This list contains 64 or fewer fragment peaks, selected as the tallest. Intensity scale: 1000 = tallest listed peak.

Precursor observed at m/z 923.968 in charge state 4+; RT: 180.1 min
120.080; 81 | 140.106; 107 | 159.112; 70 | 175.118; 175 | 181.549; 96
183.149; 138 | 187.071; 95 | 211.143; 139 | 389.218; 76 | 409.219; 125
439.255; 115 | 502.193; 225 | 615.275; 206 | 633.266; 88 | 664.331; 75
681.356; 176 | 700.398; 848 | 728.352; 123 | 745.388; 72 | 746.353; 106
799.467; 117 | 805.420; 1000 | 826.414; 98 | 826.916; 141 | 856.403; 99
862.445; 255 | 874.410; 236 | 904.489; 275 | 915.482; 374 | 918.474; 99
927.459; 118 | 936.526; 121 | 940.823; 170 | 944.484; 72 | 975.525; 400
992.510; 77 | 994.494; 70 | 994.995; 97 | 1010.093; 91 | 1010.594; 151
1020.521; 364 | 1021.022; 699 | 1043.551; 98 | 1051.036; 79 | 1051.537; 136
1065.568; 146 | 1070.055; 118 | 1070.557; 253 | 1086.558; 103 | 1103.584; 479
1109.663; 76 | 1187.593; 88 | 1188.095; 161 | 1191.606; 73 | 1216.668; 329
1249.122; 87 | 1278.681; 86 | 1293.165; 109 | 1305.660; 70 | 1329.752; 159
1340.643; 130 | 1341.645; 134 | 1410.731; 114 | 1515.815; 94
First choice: AGGSASAMLQPLLDNQVGFK[Propionyl]NMQNVEHVPLSLDR (confidence 40%)
Measured neutral mass: 3691.843 Da
Peak labels: imm. F at 120.080, y1 at 175.118, int(GFK[Propionyl]) at 389.218, int(PLLD) at 439.255, b8 at 633.266, int(PLLDNQ) at 681.356, y6 at 700.398, b9 at 746.353, y7 at 799.467, y14^2 at 826.414, y14^2 isotope at 826.916, b10-H2O at 856.403, b10 at 874.410, y15^2 at 918.474, y8 at 936.526, y17^2 at 1020.521, y17^2 isotope at 1021.022, y9 at 1065.568, y18^2 at 1070.055, y18^2 isotope at 1070.557, y11 at 1278.681

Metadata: The study's record names Escherichia coli and Homo sapiens. Recorded for this sample: strain: A549; material: cells; treatment: no fixation; dose: 1 mM labeling reagent; time: 30 min labeling; medium: Ham's F-12K with 10% FBS. For digestion, trypsin was used. Setup: Orbitrap Eclipse, HCD.